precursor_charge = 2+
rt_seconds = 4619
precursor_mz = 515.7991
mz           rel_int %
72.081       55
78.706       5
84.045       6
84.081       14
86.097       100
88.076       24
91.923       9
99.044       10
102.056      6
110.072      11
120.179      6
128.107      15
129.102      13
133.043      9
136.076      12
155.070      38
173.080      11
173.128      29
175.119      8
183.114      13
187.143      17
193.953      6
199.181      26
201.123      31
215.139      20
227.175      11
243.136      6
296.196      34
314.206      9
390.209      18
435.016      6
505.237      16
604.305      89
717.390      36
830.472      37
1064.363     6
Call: VTLIVDNTR (prob. 0.99)
PTMs: none; Chemical formula: C44H79N13O15; Monoisotopic mass: 1029.5819 Da; Backbone bonds with an ion: 6 of 8; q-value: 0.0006; Taxon: Homo sapiens; Order taken from the database: V1-T2, N7-T8
Ions assigned:
| m/z | ion |
|---|---|
| 175.119 | y1 |
| 390.209 | y3 |
| 505.237 | y4 |
| 604.305 | y5 |
| 717.390 | y6 |
| 830.472 | y7 |
| 201.123 | b2 |
| 314.206 | b3 |
| 183.114 | b2-H2O |
| 296.196 | b3-H2O |
| 173.128 | a2 |
| 187.143 | TL-CO internal |
| 199.181 | LI-CO internal |
| 215.139 | TL internal |
| 227.175 | LI internal |
| 72.081 | Imm-V |
| 86.097 | Imm-L/I |

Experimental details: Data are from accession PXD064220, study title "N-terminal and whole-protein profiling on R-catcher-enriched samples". organism=Homo sapiens. Recorded for this sample: material: cell line lysate, R-catcher-enriched proteins; treatment: R-catcher pull-down (N-terminal arginylation binder); extract: whole-protein tryptic digest, high-pH RPLC fractionated; fraction: high-pH fraction 04. The digestion used trypsin. The mass spectrometer used was Q Exactive, with HCD as the fragmentation method.